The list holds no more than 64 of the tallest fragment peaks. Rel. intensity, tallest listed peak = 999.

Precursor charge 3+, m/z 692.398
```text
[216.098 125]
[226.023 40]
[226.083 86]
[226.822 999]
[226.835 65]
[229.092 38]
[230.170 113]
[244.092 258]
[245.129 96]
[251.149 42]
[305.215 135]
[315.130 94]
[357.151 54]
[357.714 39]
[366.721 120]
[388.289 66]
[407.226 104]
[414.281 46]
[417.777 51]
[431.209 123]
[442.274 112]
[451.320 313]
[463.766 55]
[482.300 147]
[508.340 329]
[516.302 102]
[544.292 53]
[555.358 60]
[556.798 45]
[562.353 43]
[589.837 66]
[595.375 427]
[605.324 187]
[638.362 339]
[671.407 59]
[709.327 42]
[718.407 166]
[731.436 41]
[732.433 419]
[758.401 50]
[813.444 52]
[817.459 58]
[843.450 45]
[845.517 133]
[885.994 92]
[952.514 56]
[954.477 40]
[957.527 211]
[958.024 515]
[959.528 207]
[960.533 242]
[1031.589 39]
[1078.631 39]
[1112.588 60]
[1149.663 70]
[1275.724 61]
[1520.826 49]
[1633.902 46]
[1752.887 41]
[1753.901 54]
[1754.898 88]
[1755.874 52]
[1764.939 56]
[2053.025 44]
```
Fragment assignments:
- 417.78: y4++
- 482.30: y5++ +E
- 1078.63: y6+ +D
- 1149.66: y7+ +A
- 1520.83: y10+ +EEL
- 1633.90: y11+ +L
- 817.46: y11++
- 442.27: b1+ +[TMTpro]-H
- 555.36: b2+ +L
- 813.44: b4+ +EE
- 407.23: b4++
- 463.77: b5++ +L
- 1112.59: b7+ +AD
- 556.80: b7++
- 414.28: a1+
- 305.22: whole tag
Proposed sequence: [TMTpro]-HLEELADEINK[TMTpro]R [90%]
Chemical formula: C78[13C]14H153N21[15N]4O28 | Theoretical neutral mass: 2074.1668 Da | Cleavages seen: 7 of 11 | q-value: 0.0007 | Protein match: Lipoprotein signal peptidase (lspA, Q6MIB9) | Position in protein: 280-291 | Taxon: Bdellovibrio bacteriovorus | Observed mass: 2074.172 Da

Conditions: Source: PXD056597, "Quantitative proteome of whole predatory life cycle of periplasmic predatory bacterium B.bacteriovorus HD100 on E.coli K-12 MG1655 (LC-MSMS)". The sample was obtained from Bdellovibrio bacteriovorus HD100. Recorded for this sample: strain: HD100 and K-12 MG1655; material: cell pellet; genotype: wild type; medium: Ca/HEPES buffer. The enzyme used for digestion was trypsin. Instrument of acquisition: Orbitrap Fusion Lumos.